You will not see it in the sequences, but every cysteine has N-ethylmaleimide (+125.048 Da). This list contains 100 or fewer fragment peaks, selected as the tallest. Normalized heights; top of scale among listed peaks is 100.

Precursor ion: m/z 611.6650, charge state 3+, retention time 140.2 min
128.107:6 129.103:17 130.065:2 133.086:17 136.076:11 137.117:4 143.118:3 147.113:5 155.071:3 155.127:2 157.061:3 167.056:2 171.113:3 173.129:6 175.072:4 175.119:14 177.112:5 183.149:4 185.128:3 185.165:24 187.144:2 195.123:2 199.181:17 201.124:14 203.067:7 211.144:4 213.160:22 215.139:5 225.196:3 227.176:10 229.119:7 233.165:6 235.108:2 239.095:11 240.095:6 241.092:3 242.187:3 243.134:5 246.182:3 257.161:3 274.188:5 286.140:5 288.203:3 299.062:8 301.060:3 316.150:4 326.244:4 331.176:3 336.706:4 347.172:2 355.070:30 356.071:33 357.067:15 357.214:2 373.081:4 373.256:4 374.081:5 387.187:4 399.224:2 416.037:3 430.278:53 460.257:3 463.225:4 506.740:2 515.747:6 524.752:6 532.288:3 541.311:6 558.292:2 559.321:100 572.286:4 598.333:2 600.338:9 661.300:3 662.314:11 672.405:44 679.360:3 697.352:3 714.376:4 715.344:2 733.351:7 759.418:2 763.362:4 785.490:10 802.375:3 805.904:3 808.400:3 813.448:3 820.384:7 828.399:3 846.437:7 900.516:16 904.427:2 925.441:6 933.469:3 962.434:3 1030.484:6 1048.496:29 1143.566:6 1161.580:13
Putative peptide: SDLKW[Dioxidation]TGLDLIEGVVR
Confidence: probable
Other candidates: nothing close
Molecular formula: C81H133N21O27
Theoretical neutral mass: 1831.9680 Da
Mass error: +2.8 ppm
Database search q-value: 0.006
From protein: T-complex protein 1 subunit alpha (CCT1, P12613)
Residues: 484-499
Organism: Drosophila melanogaster
Neutral mass: 1831.973 Da
Order not shown by the fragments: S1-D2, K4-W5
Matched peaks:
mz,ion
175.119,y1
274.188,y2
373.256,y3
430.278,y4
559.321,y5
672.405,y6
336.706,y6(2+)
785.490,y7
900.516,y8
759.418,y13(2+)
203.067,b2
316.150,b3
662.314,b5
763.362,b6
820.384,b7
933.469,b8
1048.496,b9
524.752,b9(2+)
1161.580,b10
257.161,y2-17
541.311,y5-18
802.375,b7-18
1030.484,b9-18
515.747,b9-18(2+)
1143.566,b10-18
572.286,b10-18(2+)
175.072,a2
143.118,internal-GL-28
171.113,internal-GL
199.181,internal-LI-28
201.124,internal-DL-28
215.139,internal-IE-28
227.176,internal-LI
229.119,internal-DL
242.187,internal-LK
243.134,internal-IE
286.140,internal-GLD
347.172,internal-KW[Dioxidation]
357.214,internal-DLK
387.187,internal-TGLD
399.224,internal-GLDL
460.257,internal-LKW[Dioxidation]

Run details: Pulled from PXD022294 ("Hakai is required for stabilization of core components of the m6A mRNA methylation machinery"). Species sampled: Drosophila melanogaster. Protease for the digest: trypsin. Run on Q Exactive Plus, fragmented with HCD.